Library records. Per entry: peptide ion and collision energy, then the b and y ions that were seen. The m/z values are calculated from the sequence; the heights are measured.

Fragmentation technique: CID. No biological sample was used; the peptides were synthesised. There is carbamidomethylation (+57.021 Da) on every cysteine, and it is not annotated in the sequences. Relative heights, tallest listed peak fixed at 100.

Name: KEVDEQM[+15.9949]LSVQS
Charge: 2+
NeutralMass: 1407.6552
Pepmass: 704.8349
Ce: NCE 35
mass_to_charge: [234.108,258.145,333.177,357.213,365.174,420.209,438.692,472.240,495.234,533.293,538.750,588.284,601.283,652.314,680.328,729.341,808.387,876.377,937.430,989.461,1052.456,1076.493,1151.525,1175.561,1280.568,1303.620]
int: [15,1,5,6,1,8,1,6,2,6,7,14,9,100,7,11,8,13,4,51,6,33,1,81,1,1]
ann: ["y2","b2","y3","b3","b6^2+","y4","b7^2+","b4","b8^2+","y5","b9^2+","b10^2+","b5","b11^2+","y6","b6","y7","b7","y8","b8","y9","b9","y10","b10","y11","b11"]

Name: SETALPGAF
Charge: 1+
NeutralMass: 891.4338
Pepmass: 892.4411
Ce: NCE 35
mass_to_charge: [294.145,318.130,389.167,391.198,502.251,504.282,575.319,599.304,656.325,676.366,727.362]
int: [1,1,1,100,10,8,1,2,3,2,46]
ann: ["y3","b3","b4","y4","b5","y5","y6","b6","b7","y7","b8"]

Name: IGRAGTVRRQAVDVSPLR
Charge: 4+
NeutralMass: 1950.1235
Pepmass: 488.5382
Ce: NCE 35
mass_to_charge: [164.111,171.113,175.119,193.132,199.629,228.140,236.648,271.168,286.182,288.203,323.202,327.214,343.695,365.888,380.888,385.256,389.567,393.229,398.251,422.590,428.748,432.921,455.272,465.944,472.288,484.299,492.777,493.955,499.627,548.328,571.356,583.847,613.354,633.381,655.389,686.383,690.895,698.413,740.429,777.447,783.945,785.452,811.490,812.966,832.471,856.489,919.527,967.591,984.547]
int: [1,1,13,3,1,1,2,1,1,4,6,3,1,6,11,31,5,2,3,9,28,2,13,3,25,1,2,17,2,3,100,43,4,4,2,20,3,1,1,1,1,4,1,1,1,2,1,1,1]
ann: ["b3^2+","b2","y1","y3^2+","b4^2+","b5^2+","y4^2+","b8^3+","y5^2+","y2","b9^3+","b3","y6^2+","b10^3+","y10^3+","y3","b11^3+","y7^2+","b4","b12^3+","y8^2+","y11^3+","b5","y12^3+","y4","b9^2+","y9^2+","b14^3+","y13^3+","b10^2+","y5","b11^2+","y17^3+","b12^2+","b7","y6","b13^2+","y12^2+","b14^2+","y14^2+","b15^2+","y7","b8","y15^2+","b16^2+","y8","y17^2+","b9","y9"]

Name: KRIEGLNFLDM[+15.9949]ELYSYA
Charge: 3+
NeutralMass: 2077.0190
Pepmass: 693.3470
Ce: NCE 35
mass_to_charge: [253.118,264.169,285.203,340.150,349.221,398.287,406.243,479.777,503.214,527.330,536.319,584.352,593.833,616.298,667.350,697.436,731.872,745.340,788.414,811.478,869.945,892.376,913.461,958.547,975.469,994.993,1007.403,1071.631,1120.487,1186.658,1267.555,1381.598,1551.704]
int: [8,1,1,3,1,1,2,4,4,2,10,2,4,2,2,1,8,1,34,1,68,1,100,1,2,78,3,1,1,1,1,1,1]
ann: ["y2","b4^2+","b2","y3","b6^2+","b3","b7^2+","b8^2+","y4","b4","b9^2+","b5","b10^2+","y5","b11^2+","b6","b12^2+","y6","b13^2+","b7","b14^2+","y7","b15^2+","b8","y16^2+","b16^2+","y8","b9","y9","b10","y10","y11","y13"]

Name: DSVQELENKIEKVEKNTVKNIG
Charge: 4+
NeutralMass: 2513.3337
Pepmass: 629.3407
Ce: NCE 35
mass_to_charge: [189.123,203.066,216.134,291.843,302.135,303.166,316.192,334.857,367.880,373.214,410.579,430.193,431.261,437.261,453.593,471.912,491.287,501.783,504.935,522.254,530.330,533.986,547.949,551.317,559.236,572.000,590.648,615.014,615.364,631.377,643.317,652.709,662.344,672.320,679.886,695.367,695.723,736.428,738.409,745.420,756.899,771.432,776.080,800.443,800.475,801.362,813.774,821.420,857.497,873.515,885.468,915.405,922.018,942.489,978.560,993.013,1002.558,1042.547,1043.081,1043.500,1101.626,1106.595,1156.584,1156.645,1163.616,1200.161,1229.721,1285.627,1358.764,1413.722,1512.790]
int: [1,4,1,1,3,1,1,1,1,2,1,2,8,2,1,1,4,2,1,4,17,4,6,9,5,12,7,16,16,1,2,18,4,5,13,20,20,12,100,8,4,92,8,6,6,5,9,9,5,2,26,2,2,3,4,1,1,1,6,6,1,1,1,1,1,1,1,1,1,1,1]
ann: ["y2","b2","y4^2+","y8^3+","b3","y3","y6^2+","y9^3+","y10^3+","y7^2+","y11^3+","b4","y4","y8^2+","y12^3+","b12^3+","y13^3+","y9^2+","b13^3+","b9^2+","y5","y14^3+","b14^3+","y10^2+","b5","y15^3+","b15^3+","y16^3+","y11^2+","y6","b11^2+","y17^3+","b17^3+","b6","y12^2+","b18^3+","y18^3+","y13^2+","y19^3+","y7","b13^2+","y20^3+","b20^3+","y21^3+","y14^2+","b7","b21^3+","b14^2+","y15^2+","y8","b15^2+","b8","y16^2+","b16^2+","y17^2+","b17^2+","y9","b18^2+","y18^2+","b9","y10","b19^2+","b10","y20^2+","b20^2+","y21^2+","y11","b11","y12","b12","b13"]

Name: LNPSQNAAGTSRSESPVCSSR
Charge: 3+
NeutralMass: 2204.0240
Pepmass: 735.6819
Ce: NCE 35
mass_to_charge: [228.134,262.151,325.187,349.183,353.171,396.687,412.219,461.208,509.214,540.278,582.775,599.302,608.282,626.291,642.818,654.321,676.815,705.326,705.335,707.339,725.358,740.844,750.856,776.363,792.367,796.395,848.916,853.416,897.413,921.409,940.929,954.464,972.447,1008.441,1015.963,1041.496,1046.477,1164.543,1197.597,1409.644,1413.672,1500.704]
int: [26,6,1,3,2,5,2,1,5,3,10,6,2,13,5,100,9,55,55,18,12,13,12,22,19,4,2,2,37,4,39,4,6,6,1,2,5,1,1,1,1,1]
ann: ["b2","y2","b3","y3","y6^2+","y7^2+","b4","y8^2+","y4","b5","y10^2+","b12^2+","y5","y11^2+","b13^2+","b6","y12^2+","y13^2+","y6","b14^2+","b7","y14^2+","b15^2+","y15^2+","y7","b8","b17^2+","b9","y17^2+","y8","y18^2+","b10","b19^2+","y9","b20^2+","b11","y20^2+","y10","b12","y13","b14","b15"]

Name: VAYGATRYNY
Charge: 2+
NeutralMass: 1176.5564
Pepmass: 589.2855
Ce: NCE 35
mass_to_charge: [171.113,182.081,296.124,334.176,360.195,391.198,394.190,422.701,441.727,459.187,462.235,498.749,504.233,539.751,563.282,615.289,716.336,719.383,787.373,844.395,882.447,996.490,1007.458,1078.495]
int: [2,4,6,6,1,5,1,1,3,9,9,37,100,4,3,9,27,17,12,30,17,11,22,2]
ann: ["b2","y1","y2","b3","b7^2+","b4","y6^2+","y7^2+","b8^2+","y3","b5","b9^2+","y8^2+","y9^2+","b6","y4","y5","b7","y6","y7","b8","b9","y8","y9"]

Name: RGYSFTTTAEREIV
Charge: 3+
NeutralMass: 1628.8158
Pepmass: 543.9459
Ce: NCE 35
mass_to_charge: [189.100,214.130,231.170,306.150,323.182,356.674,358.701,360.213,377.193,407.198,409.224,457.722,459.748,464.225,493.241,510.272,516.314,557.762,583.806,611.294,627.322,635.812,645.357,700.334,712.341,716.394,737.365,756.876,813.389,817.441,914.437,918.489,985.474,1166.605,1270.617,1399.660]
int: [1,1,1,1,1,1,1,1,1,1,2,3,1,1,4,1,2,1,1,1,8,4,7,28,1,11,1,100,1,2,1,1,1,1,1,1]
ann: ["b3^2+","b2","y2","b5^2+","y5^2+","b6^2+","y6^2+","y3","b3","b7^2+","y7^2+","b8^2+","y8^2+","b4","b9^2+","y9^2+","y4","b10^2+","y10^2+","b5","y11^2+","b11^2+","y5","b12^2+","b6","y6","y13^2+","b13^2+","b7","y7","b8","y8","b9","y10","b11","b12"]